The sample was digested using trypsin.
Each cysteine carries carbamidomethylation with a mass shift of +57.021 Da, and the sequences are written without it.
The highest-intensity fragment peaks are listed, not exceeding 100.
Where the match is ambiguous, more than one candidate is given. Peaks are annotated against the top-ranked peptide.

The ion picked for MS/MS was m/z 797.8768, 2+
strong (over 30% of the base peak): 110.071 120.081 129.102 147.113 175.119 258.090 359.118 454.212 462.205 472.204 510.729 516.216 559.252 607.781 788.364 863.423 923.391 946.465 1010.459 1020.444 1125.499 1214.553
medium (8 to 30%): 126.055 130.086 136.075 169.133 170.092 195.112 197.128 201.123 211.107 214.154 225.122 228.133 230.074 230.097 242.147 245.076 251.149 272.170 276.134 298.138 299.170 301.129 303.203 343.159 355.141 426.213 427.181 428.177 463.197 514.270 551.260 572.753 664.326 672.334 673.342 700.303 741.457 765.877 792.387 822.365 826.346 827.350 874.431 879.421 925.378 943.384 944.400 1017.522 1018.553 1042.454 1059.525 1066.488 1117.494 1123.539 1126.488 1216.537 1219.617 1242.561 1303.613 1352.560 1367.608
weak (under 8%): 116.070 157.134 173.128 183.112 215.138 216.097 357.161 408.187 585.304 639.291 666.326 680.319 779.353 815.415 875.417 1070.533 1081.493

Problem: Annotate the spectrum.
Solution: 147.113 -> y1; 303.203 -> y3; 664.326 -> y6; 792.387 -> y7; 863.423 -> y8; 1010.459 -> y9; 1123.539 -> y10; 1367.608 -> y12; 228.133 -> b2; 343.159 -> b3; 472.204 -> b4; 129.102 -> y1-H2O; 130.086 -> y1-NH3; 946.465 -> y9-CH4SO; 1303.613 -> y12-CH4SO; 211.107 -> b2-NH3; 765.877 -> p-CH4SO++

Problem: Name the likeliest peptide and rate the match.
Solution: INDEIM(ox)AQTMEGVK (prob. 95%)

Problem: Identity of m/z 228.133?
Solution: That's b2 at m/z 228.133, in other words the first 2 residues (IN), charge 1+.

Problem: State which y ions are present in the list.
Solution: y1, y3, y6, y7, y8, y9, y10 and y12.